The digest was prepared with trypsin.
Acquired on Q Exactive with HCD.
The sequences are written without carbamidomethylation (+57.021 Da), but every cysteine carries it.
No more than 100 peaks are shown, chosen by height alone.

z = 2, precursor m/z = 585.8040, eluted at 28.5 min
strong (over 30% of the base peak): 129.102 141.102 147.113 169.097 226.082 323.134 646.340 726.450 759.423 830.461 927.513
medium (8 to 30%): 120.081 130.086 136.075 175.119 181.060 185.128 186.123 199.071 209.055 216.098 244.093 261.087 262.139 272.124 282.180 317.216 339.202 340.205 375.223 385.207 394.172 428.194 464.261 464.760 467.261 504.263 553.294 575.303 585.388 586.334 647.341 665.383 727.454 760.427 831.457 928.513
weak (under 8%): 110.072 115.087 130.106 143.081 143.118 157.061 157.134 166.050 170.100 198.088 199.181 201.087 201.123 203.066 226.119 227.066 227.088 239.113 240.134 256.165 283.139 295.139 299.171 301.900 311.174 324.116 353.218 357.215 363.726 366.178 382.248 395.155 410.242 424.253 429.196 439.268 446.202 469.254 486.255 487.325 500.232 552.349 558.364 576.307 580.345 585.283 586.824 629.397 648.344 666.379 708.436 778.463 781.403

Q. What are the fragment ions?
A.
int(AA-CO) 115.087
y1-H2O 129.102
y1-NH3 130.086
y1-H2O isotope 130.106
int(PA-CO) 141.102
int(AA) 143.081
y1 147.113
int(AI-CO) 157.134
int(PA) 169.097
int(PA) isotope 170.100
int(AI) 185.128
int(AE) 201.087
a2 216.098
b2-H2O 226.082
b2-NH3 227.066
b2-H2O isotope 227.088
b2 244.093
int(AIA) 256.165
y2 262.139
int(AAE) 272.124
int(PAI) 282.180
int(NPA) 283.139
b3-H2O 323.134
b3-NH3 324.116
int(PAIA) 353.218
y3-H2O 357.215
y3 375.223
int(IAAE) 385.207
b4-H2O 394.172
b4-NH3 395.155
int(PAIAA) 424.253
int(AELD) 429.196
y9++ 464.261
y9++ isotope 464.760
y4-H2O 486.255
y4 504.263
int(PAIAAE) 553.294
y5 575.303
y5 isotope 576.307
y6 646.340
y6 isotope 647.341
y6 2nd isotope 648.344
y7 759.423
y7 isotope 760.427
y8 830.461
y8 isotope 831.457
y9 927.513
y9 isotope 928.513

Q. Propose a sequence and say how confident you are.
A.
  ENPAIAAELDK | 0.99

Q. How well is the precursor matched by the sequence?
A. The theoretical m/z is 585.8037, which gives an error of +0.5 ppm.